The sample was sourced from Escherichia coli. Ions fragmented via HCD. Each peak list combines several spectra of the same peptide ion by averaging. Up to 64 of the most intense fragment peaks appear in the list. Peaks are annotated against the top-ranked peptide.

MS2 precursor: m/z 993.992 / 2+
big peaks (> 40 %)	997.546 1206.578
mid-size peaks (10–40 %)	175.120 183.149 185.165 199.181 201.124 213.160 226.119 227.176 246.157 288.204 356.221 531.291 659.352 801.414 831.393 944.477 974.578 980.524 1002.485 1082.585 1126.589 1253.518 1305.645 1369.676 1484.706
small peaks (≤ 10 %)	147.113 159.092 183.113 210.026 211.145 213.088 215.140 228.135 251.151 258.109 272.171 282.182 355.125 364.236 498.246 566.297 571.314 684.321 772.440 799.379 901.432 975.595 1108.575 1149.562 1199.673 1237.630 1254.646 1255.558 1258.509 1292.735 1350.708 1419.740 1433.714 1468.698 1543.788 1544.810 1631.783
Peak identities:
  175.120 y1 +R
  288.204 y2 +I
  531.291 y4 +NE
  659.352 y5 +Q
  772.440 y6 +L
  997.546 y8 +PQ
  1126.589 y9 +E
  1254.646 y10 +Q
  1369.676 y11 +D
  1484.706 y12 +D
  1631.783 y13 +F
  227.176 b2 +LL
  356.221 b3 +E
  980.524 y8-NH3
  1108.575 y9-H2O
  1237.630 y10-NH3
  199.181 a2
  226.119 PQ internal
  258.109 QE internal
Peptide candidates:
1. LLEFDDQEPQLQNEIR, confident, 99%
Elemental formula: C86H135N23O31; Share of listed intensity explained: 43%